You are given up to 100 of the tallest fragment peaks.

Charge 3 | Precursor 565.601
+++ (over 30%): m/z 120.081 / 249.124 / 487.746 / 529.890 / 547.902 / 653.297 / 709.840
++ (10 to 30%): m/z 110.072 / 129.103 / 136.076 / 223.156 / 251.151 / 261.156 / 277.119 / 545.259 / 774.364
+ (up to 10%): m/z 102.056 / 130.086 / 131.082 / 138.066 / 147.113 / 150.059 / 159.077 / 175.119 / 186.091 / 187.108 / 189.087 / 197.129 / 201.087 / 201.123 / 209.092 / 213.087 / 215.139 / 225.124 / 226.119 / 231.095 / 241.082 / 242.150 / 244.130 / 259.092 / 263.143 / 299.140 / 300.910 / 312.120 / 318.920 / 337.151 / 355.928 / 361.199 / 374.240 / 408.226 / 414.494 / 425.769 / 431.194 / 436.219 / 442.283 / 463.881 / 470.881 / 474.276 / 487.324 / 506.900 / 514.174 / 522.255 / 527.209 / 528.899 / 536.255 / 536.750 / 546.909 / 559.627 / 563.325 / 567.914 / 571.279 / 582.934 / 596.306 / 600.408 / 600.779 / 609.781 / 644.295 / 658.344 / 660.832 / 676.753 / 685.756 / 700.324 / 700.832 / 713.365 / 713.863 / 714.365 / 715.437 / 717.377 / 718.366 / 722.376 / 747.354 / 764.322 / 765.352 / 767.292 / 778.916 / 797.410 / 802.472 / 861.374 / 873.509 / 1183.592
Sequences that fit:
1. FELSEN[+0.9840]C[+57.0215]SERPGLR (prob. 0.99)
Molecular formula: C70H111N21O26S
Intensity explained: 41%
Cleavages seen: 8 of 13
Taxon: Homo sapiens
Stretches of unproven order: C7-R10, P11-L13
Identified fragments:
  709.840 y12(2+)
  487.746 y8(2+)
  120.081 imm. F
  249.124 a2
  653.297 y11(2+)
  277.119 b2
  545.259 y9(2+)
  774.364 y13(2+)
  609.781 y10(2+)
  175.119 y1
  102.056 imm. E
  765.352 y13-H2O(2+)
  442.283 y4
  700.832 y12-H2O(2+)
  536.750 y9-NH3(2+)
  536.255 y9-H2O(2+)
  600.779 y10-H2O(2+)
  201.123 int(LS)
  644.295 y11-H2O(2+)

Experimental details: The sample was prepared from Homo sapiens. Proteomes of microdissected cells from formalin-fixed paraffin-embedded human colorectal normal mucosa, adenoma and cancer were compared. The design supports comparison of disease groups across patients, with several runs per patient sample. Sample conditions: material: colorectal tissue, microdissected cells (FFPE); clinical group: adenoma. Protease used: trypsin. Tandem mass spectra were obtained by HCD.